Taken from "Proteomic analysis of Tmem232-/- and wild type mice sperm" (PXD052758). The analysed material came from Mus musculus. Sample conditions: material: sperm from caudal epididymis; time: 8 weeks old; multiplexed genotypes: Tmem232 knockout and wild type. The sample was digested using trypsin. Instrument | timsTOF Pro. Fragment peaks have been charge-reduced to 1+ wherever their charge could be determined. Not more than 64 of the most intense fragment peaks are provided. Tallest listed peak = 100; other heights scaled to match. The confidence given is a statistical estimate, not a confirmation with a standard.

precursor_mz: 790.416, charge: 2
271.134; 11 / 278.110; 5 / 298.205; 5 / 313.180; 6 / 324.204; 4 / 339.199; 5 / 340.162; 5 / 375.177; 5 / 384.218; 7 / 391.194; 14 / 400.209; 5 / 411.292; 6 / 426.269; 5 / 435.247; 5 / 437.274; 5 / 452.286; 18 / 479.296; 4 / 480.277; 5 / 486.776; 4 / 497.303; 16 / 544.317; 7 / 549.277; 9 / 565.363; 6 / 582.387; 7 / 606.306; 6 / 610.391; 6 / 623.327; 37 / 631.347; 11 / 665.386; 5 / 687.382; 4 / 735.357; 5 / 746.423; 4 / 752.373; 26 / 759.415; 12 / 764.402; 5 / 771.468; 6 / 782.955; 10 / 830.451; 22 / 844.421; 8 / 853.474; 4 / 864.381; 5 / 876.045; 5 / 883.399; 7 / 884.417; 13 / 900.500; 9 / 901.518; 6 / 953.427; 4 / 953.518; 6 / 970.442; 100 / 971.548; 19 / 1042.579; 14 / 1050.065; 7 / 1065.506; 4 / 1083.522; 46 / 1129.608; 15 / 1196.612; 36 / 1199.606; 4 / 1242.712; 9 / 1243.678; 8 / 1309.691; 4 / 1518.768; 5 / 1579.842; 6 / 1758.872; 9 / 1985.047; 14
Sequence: AQALLLSMEGPFFR
Certainty: 0.99
Molecular formula: C73H114N18O19S; Explained intensity: 47%; Bonds covered: 7 of 13; Taxon: Mus musculus; Residues whose order the peaks leave open: A1-A3, G10-R14
Annotation: 623.327 = y5, 752.373 = y6, 883.399 = y7, 970.442 = y8, 1083.522 = y9, 1196.612 = y10, 1309.691 = y11, 384.218 = b4, 497.303 = b5, 610.391 = b6, 549.277 = y4-NH3, 606.306 = y5-NH3, 953.427 = y8-NH3, 1065.506 = y9-H2O, 479.296 = b5-H2O, 480.277 = b5-NH3, 411.292 = int ALLL, 426.269 = int QALL